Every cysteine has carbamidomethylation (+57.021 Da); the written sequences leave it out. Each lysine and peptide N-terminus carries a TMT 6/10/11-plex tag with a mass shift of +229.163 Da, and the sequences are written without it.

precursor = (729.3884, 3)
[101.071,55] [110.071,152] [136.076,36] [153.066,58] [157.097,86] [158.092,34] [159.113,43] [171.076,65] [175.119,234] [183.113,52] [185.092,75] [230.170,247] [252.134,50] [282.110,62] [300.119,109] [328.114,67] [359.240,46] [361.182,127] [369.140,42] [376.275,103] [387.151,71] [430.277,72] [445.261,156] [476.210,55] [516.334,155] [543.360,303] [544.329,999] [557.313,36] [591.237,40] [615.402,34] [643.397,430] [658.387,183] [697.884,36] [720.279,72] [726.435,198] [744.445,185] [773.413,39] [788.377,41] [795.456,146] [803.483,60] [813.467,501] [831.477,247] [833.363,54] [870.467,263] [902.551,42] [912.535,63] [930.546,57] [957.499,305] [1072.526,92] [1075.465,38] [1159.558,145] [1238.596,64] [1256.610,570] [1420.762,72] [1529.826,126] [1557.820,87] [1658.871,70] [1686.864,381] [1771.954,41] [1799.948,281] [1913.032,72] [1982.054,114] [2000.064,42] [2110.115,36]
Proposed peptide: GTGVVTSVPSDSPDDIAALR
Assignment confidence: 99%
Formula: C90[13C]4H157N24[15N]O34
Monoisotopic mass: 2185.1429 Da
Precursor mass error: +0.2 ppm
Matched intensity: 70%
Backbone bonds with an ion: 16 of 19
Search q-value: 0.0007
Organism: Homo sapiens
Order not fixed by the main ion series: G1-G3, A18-L19
Fragment annotation:
157.097  int. GV
158.092  y_1-NH3
175.119  y_1
185.092  int. PS
230.170  cleaved tag
282.110  int. PSD-H2O
300.119  int. PSD
328.114  int. PDD
359.240  y_3
387.151  int. PSDS
430.277  y_4
445.261  b_3
516.334  a_4
543.360  y_5
544.329  b_4
615.402  a_5
643.397  b_5
658.387  y_6
726.435  b_6-H2O
744.445  b_6
773.413  y_7
803.483  a_7
813.467  b_7-H2O
831.477  b_7
870.467  y_8
902.551  a_8
912.535  b_8-H2O
930.546  b_8
957.499  y_9
1072.526  y_10
1159.558  y_11
1238.596  y_12-H2O
1256.610  y_12

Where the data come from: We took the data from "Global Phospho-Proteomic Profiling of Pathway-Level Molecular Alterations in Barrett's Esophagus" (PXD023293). The biological source of the sample is Homo sapiens. Digestion enzyme: trypsin. What were the spectra measured on? Q Exactive HF-X. Peaks come from MaxQuant's processed lists, in which most multiply charged fragments are given as 1+.